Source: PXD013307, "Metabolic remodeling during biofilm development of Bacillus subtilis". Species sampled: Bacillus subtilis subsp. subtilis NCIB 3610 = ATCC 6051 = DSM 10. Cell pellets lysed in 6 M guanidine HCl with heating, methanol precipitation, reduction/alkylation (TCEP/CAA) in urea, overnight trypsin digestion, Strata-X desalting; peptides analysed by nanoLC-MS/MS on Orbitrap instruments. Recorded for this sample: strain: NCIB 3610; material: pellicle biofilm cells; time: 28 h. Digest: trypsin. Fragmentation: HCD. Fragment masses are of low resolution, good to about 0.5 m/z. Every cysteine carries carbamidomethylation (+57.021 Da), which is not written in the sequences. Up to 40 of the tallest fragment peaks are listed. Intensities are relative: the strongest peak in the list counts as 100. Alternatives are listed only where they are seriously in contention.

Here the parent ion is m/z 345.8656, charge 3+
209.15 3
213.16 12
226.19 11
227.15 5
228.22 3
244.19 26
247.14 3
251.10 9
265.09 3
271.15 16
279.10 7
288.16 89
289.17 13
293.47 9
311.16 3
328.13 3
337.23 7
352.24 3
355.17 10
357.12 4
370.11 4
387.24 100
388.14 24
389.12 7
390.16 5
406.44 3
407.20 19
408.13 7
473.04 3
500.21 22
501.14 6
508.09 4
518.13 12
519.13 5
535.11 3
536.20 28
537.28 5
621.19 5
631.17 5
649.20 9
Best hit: KDYEIVLR [99%]
Modified residues: none; Monoisotopic mass: 1034.5760 Da; Backbone bonds with an ion: 5 of 7; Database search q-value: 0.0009; Protein: Septum site-determining protein DivIVA (divIVA, P71021); Protein positions: 34-41; Taxon: Bacillus subtilis; Neutral mass: 1034.575 Da; Order taken from the database: K1-D2, L7-R8
Peaks accounted for:
209.15 3 n/a
213.16 12 n/a
226.19 11 n/a
227.15 5 n/a
228.22 3 n/a
244.19 26 b2
247.14 3 n/a
251.10 9 y4²⁺
265.09 3 n/a
271.15 16 y2-NH3
279.10 7 n/a
288.16 89 y2
289.17 13 n/a
293.47 9 n/a
311.16 3 n/a
328.13 3 n/a
337.23 7 n/a
352.24 3 n/a
355.17 10 n/a
357.12 4 n/a
370.11 4 n/a
387.24 100 y3
388.14 24 y3 M+1
389.12 7 n/a
390.16 5 n/a
406.44 3 n/a
407.20 19 b3
408.13 7 b3 M+1
473.04 3 n/a
500.21 22 y4
501.14 6 y4 M+1
508.09 4 n/a
518.13 12 n/a
519.13 5 n/a
535.11 3 n/a
536.20 28 b4
537.28 5 b4 M+1
621.19 5 n/a
631.17 5 n/a
649.20 9 b5